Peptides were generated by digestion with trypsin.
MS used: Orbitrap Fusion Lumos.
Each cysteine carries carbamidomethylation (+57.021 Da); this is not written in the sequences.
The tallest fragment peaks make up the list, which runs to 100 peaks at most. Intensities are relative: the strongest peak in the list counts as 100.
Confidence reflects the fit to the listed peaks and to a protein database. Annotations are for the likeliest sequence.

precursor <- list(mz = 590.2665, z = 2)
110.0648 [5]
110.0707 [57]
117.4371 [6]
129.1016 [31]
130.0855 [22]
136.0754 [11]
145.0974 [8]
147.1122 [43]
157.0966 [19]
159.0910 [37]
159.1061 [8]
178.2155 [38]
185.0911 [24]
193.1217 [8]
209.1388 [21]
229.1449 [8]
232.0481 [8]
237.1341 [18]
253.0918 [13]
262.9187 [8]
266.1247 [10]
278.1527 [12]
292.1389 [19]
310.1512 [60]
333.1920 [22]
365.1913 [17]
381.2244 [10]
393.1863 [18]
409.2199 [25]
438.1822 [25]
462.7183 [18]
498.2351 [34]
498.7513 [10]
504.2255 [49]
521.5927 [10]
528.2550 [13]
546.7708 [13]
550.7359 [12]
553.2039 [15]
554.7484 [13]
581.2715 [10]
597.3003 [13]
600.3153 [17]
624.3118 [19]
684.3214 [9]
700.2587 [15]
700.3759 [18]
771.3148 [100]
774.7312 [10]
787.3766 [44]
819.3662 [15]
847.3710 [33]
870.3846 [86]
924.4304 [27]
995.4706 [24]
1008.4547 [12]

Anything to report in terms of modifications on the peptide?
No modification to report.

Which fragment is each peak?
147.1122: y1, 278.1527: y2, 438.1822: y3, 553.2039: y4, 771.3148: y6, 870.3846: y7, 504.2255: y8²⁺, 554.7484: y9²⁺, 310.1512: b3, 409.2199: b4, 129.1016: y1-H2O, 130.0855: y1-NH3, 292.1389: b3-H2O, 145.0974: a2, 381.2244: a4, 209.1388: internal HV-CO, 237.1341: internal HV, 110.0707: Imm-H

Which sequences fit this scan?
ATHVAFDCMK (confident, 99%)
Probably co-isolated: SPAHYAGYWK/2 at m/z 590.28, with 185.0911: b2, 333.1920: y2, 393.1863: b4, 624.3118: y5, 787.3766: y6, 847.3710: b8, 924.4304: y7, 995.4706: y8